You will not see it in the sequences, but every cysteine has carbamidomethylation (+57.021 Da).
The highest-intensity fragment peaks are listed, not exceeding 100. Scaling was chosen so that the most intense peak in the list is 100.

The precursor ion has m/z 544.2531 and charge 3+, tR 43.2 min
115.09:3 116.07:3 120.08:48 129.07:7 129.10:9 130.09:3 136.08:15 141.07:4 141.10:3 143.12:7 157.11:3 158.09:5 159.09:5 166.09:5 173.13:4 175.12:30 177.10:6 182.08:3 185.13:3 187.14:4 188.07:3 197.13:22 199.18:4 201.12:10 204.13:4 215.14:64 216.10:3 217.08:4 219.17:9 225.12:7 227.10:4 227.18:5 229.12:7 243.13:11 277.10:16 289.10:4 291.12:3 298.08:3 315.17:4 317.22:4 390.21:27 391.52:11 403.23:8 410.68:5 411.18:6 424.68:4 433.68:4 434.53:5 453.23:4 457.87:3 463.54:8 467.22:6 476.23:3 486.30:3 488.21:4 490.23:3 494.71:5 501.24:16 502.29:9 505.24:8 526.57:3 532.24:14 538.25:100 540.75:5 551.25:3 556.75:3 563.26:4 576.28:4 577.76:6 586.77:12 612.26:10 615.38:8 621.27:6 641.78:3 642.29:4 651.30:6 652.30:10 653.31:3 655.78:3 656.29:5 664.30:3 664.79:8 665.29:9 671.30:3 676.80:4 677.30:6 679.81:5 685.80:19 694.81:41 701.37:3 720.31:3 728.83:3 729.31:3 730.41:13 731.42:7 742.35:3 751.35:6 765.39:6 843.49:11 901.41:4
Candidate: unassigned
Neutral mass: 1629.737 Da

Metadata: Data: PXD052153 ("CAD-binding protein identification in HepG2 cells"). The analysed material came from Homo sapiens. Recorded for this sample: strain: HepG2; material: cell lysate; genotype: stable expression of FLAG-tagged CAD; treatment: pull-down with bait FLAG-CAD; extract: anti-FLAG M2 affinity purification, on-bead tryptic digest. Protease used: trypsin. MS/MS on Q Exactive, fragmentation by HCD.